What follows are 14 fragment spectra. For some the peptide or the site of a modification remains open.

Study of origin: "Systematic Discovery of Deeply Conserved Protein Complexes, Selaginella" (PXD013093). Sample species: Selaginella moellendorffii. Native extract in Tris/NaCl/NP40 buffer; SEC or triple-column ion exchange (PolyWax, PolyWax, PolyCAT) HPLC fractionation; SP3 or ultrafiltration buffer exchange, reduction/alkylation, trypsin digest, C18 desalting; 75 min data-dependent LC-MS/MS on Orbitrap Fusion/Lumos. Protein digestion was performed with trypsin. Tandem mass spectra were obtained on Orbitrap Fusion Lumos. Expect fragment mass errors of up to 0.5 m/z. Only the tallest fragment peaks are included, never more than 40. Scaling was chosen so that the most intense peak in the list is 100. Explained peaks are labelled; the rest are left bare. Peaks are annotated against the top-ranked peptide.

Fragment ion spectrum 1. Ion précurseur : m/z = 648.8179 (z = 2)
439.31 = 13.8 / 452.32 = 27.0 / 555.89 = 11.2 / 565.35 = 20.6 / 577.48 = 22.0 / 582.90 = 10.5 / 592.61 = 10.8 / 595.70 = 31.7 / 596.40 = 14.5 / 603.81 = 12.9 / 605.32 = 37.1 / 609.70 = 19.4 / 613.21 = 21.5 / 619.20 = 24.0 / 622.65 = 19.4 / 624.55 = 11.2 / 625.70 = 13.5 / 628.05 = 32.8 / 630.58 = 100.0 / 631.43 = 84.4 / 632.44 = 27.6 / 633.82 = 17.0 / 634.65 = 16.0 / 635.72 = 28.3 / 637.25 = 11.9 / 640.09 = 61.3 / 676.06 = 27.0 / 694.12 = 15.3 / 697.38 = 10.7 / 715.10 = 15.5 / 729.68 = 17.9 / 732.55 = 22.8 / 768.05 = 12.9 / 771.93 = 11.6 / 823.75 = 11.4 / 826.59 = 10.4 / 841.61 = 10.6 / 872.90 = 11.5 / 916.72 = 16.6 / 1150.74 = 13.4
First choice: none found

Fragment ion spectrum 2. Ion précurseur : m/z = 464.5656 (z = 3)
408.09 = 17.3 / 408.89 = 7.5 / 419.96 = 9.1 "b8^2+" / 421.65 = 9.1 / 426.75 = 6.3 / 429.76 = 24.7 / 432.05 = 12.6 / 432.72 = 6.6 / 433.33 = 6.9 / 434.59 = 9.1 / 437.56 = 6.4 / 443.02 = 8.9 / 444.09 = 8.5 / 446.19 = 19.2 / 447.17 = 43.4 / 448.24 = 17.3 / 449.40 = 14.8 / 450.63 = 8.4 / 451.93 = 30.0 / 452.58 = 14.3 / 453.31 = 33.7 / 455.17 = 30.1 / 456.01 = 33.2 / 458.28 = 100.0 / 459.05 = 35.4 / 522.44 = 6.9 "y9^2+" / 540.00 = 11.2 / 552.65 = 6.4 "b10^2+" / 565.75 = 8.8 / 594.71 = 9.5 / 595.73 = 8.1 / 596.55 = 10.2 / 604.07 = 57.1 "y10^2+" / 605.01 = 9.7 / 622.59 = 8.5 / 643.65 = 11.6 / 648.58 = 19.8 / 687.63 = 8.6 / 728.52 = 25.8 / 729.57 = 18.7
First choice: GKYEVFGGQHNR - possible

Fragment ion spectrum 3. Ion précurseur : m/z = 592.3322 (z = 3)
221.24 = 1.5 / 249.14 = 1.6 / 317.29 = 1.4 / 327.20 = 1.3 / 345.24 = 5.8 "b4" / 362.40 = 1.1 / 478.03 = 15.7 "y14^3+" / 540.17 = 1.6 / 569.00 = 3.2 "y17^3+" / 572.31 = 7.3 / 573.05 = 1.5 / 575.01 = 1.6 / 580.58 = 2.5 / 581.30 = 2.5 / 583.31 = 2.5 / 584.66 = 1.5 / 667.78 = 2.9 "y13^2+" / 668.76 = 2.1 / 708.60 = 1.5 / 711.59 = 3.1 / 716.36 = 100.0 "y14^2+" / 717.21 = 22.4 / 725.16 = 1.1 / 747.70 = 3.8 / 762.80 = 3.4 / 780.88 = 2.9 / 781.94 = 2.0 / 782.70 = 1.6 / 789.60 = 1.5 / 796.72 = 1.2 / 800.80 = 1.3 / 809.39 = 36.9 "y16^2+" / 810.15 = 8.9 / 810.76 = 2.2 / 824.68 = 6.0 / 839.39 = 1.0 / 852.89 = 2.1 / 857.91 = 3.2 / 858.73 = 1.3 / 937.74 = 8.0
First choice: ASGEPPLLLASSVHGALR - probable

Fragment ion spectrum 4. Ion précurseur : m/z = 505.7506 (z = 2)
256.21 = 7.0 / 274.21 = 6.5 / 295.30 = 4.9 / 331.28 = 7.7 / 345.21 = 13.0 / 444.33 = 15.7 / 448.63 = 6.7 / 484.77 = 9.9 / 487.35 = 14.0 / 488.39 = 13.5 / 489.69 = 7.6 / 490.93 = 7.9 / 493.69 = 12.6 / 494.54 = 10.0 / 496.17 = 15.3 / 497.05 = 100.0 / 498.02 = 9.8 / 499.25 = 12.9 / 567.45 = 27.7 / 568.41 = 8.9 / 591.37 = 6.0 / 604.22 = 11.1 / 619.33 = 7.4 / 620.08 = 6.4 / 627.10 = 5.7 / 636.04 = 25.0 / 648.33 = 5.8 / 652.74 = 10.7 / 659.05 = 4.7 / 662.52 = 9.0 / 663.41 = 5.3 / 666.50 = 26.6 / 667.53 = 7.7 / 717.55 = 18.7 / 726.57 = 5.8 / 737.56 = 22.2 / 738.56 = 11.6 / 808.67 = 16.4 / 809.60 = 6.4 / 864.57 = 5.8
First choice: no peptide assigned

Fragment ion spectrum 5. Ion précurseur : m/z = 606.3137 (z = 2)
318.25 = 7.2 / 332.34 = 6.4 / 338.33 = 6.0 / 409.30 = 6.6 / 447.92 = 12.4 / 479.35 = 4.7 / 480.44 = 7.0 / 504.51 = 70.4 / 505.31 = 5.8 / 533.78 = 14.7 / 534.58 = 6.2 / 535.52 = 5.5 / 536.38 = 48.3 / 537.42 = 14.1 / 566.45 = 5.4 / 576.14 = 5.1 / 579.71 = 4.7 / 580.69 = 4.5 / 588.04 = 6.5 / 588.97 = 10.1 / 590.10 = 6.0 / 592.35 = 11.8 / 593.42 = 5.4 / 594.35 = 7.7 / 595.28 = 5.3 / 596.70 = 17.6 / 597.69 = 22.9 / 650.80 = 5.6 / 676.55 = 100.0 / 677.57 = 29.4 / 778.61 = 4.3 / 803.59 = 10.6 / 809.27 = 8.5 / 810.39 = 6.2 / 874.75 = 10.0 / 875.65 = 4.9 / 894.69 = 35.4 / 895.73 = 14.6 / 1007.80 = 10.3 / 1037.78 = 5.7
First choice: no reliable match

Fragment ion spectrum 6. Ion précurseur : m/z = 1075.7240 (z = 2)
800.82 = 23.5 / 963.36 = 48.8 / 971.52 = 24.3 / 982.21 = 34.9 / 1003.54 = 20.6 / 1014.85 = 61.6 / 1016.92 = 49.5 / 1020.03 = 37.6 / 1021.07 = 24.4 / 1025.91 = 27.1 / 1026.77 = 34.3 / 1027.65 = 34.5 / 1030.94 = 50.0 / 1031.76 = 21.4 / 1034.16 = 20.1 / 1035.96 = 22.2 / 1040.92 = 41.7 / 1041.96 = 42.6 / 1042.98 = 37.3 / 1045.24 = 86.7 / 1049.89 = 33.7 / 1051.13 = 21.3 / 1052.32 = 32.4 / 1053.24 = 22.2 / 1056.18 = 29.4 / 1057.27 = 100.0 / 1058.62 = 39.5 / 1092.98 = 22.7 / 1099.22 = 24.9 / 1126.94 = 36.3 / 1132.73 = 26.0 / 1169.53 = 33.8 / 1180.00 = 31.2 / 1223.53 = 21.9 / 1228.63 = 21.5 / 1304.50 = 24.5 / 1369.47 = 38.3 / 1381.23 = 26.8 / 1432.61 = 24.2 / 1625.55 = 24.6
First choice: not identified

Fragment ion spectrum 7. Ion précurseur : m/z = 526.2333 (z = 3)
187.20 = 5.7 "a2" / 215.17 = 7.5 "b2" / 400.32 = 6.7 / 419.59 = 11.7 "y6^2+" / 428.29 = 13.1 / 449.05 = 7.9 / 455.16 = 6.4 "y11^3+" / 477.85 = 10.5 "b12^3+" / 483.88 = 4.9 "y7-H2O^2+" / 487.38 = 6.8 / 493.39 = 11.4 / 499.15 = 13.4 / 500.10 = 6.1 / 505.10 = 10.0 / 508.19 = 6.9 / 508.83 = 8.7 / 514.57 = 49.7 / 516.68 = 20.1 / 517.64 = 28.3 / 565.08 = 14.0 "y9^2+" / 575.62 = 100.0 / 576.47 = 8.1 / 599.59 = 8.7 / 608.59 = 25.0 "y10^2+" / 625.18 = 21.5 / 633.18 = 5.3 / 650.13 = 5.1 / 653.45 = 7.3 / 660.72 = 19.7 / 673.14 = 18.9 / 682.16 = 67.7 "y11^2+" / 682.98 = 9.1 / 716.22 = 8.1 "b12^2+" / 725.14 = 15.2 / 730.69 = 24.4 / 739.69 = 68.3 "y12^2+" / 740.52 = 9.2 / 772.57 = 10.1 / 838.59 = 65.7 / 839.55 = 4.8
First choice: VDM(ox)SGSFHTEWHK - likely

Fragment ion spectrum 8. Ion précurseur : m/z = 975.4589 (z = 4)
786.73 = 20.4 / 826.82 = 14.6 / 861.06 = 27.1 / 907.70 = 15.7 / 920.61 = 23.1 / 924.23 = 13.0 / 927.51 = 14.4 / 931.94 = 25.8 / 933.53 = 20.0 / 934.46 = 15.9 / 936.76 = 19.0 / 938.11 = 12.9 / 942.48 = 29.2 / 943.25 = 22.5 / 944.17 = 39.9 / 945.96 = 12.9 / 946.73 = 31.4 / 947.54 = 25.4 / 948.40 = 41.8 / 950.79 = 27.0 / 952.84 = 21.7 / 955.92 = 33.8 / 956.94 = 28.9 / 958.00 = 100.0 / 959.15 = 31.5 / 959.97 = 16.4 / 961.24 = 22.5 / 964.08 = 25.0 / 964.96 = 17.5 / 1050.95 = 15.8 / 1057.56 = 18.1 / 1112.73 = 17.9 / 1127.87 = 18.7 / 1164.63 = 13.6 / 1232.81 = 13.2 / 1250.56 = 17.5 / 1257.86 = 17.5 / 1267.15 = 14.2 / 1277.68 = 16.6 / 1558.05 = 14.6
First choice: not identified

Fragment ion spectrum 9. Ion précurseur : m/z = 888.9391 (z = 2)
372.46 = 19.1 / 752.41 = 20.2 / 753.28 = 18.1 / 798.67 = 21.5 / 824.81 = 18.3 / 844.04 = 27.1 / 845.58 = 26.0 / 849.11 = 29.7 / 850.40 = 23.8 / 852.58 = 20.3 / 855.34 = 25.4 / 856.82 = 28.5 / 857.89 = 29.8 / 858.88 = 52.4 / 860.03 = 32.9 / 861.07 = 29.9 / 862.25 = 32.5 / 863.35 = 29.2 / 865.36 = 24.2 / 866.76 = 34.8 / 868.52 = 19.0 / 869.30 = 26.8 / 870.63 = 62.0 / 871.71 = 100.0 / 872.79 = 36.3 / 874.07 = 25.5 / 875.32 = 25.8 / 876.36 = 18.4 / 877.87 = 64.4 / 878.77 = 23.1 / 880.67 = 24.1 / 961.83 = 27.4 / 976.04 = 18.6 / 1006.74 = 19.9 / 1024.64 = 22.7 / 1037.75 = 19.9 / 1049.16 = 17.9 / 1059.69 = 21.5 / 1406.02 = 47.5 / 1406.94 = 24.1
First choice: not identified

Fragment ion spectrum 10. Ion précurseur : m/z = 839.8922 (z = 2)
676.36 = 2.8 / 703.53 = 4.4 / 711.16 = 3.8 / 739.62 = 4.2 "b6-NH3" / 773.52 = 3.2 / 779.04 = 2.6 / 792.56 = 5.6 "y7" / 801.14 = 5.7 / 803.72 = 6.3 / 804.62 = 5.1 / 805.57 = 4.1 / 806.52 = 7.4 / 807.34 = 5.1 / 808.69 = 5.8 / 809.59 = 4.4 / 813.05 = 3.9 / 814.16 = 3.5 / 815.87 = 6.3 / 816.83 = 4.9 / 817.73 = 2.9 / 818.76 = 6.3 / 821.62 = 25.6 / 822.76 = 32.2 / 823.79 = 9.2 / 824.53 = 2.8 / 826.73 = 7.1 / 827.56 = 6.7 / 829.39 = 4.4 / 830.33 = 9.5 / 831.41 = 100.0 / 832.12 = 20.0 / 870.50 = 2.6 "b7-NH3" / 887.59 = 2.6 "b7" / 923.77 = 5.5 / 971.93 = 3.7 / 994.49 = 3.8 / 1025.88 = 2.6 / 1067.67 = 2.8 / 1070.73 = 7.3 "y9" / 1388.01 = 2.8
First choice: QQQSHFMGFQANQK - possible

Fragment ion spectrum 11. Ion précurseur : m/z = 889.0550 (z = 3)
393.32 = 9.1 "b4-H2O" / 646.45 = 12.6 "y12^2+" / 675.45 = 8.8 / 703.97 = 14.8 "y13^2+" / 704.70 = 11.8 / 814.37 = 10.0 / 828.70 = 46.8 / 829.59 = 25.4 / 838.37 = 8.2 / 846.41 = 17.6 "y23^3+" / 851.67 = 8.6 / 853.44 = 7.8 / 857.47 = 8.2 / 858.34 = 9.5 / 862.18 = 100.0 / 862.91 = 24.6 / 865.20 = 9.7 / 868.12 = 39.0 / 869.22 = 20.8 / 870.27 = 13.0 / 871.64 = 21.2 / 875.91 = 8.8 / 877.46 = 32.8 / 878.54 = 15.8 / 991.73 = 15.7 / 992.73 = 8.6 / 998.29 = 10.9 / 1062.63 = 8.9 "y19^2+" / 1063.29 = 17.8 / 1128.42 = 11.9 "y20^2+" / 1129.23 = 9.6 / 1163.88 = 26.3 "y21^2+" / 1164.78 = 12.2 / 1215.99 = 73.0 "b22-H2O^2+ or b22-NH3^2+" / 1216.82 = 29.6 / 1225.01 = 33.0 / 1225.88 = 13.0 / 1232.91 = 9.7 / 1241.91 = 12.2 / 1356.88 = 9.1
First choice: EPIAMETDKEDDKGDVPM(ox)EEGDAK - probable

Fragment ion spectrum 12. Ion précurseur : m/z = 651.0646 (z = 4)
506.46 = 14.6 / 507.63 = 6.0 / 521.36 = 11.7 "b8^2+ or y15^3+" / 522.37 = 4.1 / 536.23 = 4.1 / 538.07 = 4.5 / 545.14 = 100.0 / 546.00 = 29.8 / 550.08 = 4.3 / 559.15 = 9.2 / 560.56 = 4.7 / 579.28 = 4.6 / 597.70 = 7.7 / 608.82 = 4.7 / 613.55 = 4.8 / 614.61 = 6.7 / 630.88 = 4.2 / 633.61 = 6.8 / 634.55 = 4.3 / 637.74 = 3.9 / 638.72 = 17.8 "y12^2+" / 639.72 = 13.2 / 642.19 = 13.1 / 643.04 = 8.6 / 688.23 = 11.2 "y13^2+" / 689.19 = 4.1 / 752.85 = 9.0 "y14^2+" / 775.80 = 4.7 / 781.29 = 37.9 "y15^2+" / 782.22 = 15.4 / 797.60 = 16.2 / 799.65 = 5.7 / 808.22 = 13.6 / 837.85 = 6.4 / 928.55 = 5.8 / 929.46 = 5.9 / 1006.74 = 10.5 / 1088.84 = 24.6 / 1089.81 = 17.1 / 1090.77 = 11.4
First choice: DMMHSYYIGEVDSATLPAKPTFK - possible

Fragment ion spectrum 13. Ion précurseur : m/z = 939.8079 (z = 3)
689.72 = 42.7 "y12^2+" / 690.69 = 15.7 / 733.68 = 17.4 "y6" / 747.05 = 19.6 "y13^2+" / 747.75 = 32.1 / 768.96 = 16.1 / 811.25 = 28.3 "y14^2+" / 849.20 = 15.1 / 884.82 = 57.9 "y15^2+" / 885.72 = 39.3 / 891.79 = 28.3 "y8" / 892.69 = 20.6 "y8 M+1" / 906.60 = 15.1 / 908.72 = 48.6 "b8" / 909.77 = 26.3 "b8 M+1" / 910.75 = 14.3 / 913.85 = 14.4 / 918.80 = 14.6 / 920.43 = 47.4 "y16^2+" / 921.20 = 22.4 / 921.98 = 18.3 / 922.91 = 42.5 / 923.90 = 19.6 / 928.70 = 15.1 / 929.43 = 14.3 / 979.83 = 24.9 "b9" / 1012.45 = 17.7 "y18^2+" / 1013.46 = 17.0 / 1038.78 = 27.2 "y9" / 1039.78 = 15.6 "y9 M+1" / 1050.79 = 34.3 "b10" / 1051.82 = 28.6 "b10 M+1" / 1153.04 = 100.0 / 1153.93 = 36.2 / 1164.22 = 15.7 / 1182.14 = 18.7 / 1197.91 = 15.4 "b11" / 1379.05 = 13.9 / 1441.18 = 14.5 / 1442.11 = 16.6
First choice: ILNDPELLAAFQDPEIM(ox)SALQDVMK - probable

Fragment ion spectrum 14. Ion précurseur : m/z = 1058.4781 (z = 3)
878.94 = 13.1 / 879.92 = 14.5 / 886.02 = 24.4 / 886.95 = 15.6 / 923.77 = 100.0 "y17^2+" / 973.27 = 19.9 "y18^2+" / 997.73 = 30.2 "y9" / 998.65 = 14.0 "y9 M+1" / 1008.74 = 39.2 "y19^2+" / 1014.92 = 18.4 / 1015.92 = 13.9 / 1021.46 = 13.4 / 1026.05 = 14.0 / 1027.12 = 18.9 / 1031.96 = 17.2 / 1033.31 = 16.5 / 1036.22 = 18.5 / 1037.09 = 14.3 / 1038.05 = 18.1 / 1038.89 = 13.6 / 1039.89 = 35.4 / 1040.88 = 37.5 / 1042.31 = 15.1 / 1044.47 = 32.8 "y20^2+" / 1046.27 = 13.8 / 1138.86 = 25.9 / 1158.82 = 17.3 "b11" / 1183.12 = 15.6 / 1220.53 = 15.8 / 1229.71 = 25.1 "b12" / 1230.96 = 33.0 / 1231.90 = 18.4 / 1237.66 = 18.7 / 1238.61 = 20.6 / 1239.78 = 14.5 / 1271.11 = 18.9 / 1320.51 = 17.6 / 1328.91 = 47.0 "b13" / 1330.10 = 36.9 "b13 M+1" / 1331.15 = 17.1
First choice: EVEDSELADVAAVSAGNNYEIGDM(ox)IAEAM(ox)K - possible